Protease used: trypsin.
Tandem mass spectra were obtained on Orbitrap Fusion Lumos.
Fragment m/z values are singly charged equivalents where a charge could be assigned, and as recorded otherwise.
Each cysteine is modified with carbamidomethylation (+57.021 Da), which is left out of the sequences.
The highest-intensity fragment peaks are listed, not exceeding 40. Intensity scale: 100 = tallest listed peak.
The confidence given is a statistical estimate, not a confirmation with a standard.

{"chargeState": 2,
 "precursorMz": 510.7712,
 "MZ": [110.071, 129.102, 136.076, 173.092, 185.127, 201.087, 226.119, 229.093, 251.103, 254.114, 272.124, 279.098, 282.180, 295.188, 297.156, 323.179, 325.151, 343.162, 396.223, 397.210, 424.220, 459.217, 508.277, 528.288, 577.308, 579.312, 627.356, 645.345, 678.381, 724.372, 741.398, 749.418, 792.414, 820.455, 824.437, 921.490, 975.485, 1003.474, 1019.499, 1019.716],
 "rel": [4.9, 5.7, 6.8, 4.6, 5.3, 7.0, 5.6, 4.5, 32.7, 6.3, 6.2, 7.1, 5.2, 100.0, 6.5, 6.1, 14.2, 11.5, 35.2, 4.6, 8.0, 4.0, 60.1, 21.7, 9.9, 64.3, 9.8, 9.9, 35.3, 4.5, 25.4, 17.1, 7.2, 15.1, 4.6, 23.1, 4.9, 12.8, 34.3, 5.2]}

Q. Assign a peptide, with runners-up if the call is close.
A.
#1 EAAAVAPPER[+10.0083], 99%

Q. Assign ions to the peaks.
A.
173.092 → a2
185.127 → y1
201.087 → b2
254.114 → b3-H2O
272.124 → b3
325.151 → b4-H2O
343.162 → b4
424.220 → b5-H2O
508.277 → y4
579.312 → y5
678.381 → y6
749.418 → y7
820.455 → y8

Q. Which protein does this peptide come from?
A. Neurabin-2 (PPP1R9B, Q96SB3), residues 355 to 364.

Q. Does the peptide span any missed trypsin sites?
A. Missed sites: 0.

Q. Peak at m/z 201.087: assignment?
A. The annotation at m/z 201.087 is b2, which stands for the first 2 residues (EA), charge 1+.